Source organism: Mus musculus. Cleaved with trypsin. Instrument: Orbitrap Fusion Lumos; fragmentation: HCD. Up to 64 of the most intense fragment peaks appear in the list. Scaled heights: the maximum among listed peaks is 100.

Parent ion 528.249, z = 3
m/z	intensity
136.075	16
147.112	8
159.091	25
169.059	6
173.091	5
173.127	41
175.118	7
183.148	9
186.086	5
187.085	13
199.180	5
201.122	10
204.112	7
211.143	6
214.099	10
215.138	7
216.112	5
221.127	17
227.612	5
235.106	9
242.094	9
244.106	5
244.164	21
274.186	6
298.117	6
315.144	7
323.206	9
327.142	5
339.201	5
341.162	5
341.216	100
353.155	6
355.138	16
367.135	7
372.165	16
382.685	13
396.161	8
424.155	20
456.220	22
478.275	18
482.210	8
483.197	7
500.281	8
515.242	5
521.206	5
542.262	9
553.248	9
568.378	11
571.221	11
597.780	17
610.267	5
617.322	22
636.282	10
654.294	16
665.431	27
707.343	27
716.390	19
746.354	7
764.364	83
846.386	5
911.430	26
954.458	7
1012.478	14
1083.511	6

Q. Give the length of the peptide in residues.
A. Its length is 15 residues.

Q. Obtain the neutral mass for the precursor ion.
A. From (m/z − 1.00728) × 3 we get 1581.725 Da.

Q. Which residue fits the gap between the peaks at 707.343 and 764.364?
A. Observed 57.021, residue mass 57.021, matched to glycine (G).

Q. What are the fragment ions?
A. y(1) at 147.112 | y(2) at 244.164 | y(3) at 341.216 | y(4) at 478.275 | y(7) at 707.343 | y(8) at 764.364 | y(8) 2+ at 382.685 | y(9) at 911.430 | y(9) 2+ at 456.220 | y(10) at 1012.478 | y(11) at 1083.511 | y(11) 2+ at 542.262 | b(2) at 186.086 | b(3) at 372.165 | y(3)-H2O at 323.206 | y(8)-H2O at 746.354 | y(12)-NH3 2+ at 597.780 | b(2)-NH3 at 169.059 | b(3)-NH3 at 355.138 | b(4)-H2O at 482.210 | b(4)-NH3 at 483.197 | b(5)-H2O at 553.248 | b(6)-H2O at 654.294 | int(AT) at 173.091 | int(GW-CO) at 216.112 | int(GW) at 244.106 | int(WQ) at 315.144 | int(GGDH) at 367.135 | imm. W at 159.091

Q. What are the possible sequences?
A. QGWQATFGGGDHPPK - firm, 99%

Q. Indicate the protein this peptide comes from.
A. Glutathione S-transferase class-mu 26 kDa isozyme (P08515, Schistosoma japonicum), residues 204 to 218.

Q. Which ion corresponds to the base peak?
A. The ion at m/z 341.216 is y(3), corresponding to the last 3 residues (PPK), charge 1+.

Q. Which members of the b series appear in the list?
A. b2 and b3.

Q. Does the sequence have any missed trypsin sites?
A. Count: 0.